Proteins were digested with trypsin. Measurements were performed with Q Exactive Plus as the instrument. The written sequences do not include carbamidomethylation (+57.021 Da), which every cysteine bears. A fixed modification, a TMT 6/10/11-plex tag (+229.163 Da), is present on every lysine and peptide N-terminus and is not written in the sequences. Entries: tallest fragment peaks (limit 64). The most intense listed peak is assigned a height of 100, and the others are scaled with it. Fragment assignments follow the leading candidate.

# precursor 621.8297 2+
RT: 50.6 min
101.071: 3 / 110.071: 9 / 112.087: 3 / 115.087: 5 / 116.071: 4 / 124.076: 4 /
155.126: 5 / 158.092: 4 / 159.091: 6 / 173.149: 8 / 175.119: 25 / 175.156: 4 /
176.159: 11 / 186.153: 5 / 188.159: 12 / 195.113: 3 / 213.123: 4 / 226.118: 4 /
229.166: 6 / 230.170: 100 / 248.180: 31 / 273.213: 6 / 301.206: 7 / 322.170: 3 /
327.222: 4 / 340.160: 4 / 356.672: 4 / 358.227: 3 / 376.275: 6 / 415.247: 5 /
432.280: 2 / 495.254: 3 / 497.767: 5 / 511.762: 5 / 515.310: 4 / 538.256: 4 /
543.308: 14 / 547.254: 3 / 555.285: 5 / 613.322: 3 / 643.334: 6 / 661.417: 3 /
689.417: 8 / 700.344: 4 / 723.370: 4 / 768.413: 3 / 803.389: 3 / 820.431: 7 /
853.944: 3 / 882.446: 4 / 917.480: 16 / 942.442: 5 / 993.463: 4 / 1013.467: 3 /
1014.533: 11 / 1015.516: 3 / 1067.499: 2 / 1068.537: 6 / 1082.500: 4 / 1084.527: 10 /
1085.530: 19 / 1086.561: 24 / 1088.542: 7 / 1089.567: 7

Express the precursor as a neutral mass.
The m/z less the proton mass (1.00728), all multiplied by 2, is 1241.645 Da.

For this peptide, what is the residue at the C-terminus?
R = arginine.

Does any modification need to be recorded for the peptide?
Nope.

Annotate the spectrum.
175.119: y1+ +R
700.344: y5+
942.442: y8+ +GGQ
301.206: b1+ +A
358.227: b2+ +G
415.247: b3+ +G
543.308: b4+ +Q
768.413: b6+ +PQ
882.446: b7+ +N
1068.537: b8+ +W
158.092: y1-NH3+
273.213: a1+
515.310: a4+
613.322: p-NH3++
101.071: imm(Q)
112.087: imm(R-NH3)
159.091: imm(W)
230.170: intact tag

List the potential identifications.
AGGQPQNWR (99%)

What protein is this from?
VWFD domain-containing protein (A0A3Q2HF40), residues 244 to 252.

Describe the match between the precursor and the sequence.
Calculated m/z: 621.8307; error: -1.6 ppm.

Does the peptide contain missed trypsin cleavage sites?
Missed cleavages: none.